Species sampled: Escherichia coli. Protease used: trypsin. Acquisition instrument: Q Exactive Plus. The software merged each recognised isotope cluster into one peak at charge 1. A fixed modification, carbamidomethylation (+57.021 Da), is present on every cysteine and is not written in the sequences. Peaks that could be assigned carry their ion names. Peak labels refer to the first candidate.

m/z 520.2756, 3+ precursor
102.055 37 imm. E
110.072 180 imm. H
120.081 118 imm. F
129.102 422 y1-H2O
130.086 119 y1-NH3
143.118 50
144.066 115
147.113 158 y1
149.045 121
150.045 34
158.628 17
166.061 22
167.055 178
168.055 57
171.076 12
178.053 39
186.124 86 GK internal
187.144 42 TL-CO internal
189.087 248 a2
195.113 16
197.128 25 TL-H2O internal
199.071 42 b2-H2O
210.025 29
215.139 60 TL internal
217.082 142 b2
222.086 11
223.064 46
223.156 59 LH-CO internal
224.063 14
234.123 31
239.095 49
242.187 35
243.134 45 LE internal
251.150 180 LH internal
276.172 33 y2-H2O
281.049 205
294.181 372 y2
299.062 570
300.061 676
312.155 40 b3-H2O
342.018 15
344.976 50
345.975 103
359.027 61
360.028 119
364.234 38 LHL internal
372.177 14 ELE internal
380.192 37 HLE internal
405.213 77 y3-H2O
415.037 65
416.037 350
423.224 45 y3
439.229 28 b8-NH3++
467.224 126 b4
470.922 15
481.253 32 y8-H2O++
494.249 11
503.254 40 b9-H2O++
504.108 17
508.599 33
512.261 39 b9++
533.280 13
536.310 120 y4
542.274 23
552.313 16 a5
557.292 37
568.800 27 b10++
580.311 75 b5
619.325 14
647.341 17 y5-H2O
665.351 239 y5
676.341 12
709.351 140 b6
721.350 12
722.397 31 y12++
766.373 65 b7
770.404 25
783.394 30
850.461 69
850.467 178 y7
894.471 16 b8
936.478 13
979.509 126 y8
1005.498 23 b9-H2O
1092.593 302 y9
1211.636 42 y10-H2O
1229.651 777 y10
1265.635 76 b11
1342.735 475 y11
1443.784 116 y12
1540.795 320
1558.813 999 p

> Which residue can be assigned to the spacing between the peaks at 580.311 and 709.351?
Measured gap 129.040 versus residue mass 129.043: a match to glutamate (E).

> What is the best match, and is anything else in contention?
DTLHLEGKELEFK (high)

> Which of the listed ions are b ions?
b2, b4, b5, b6, b7, b8, b9, b10 and b11.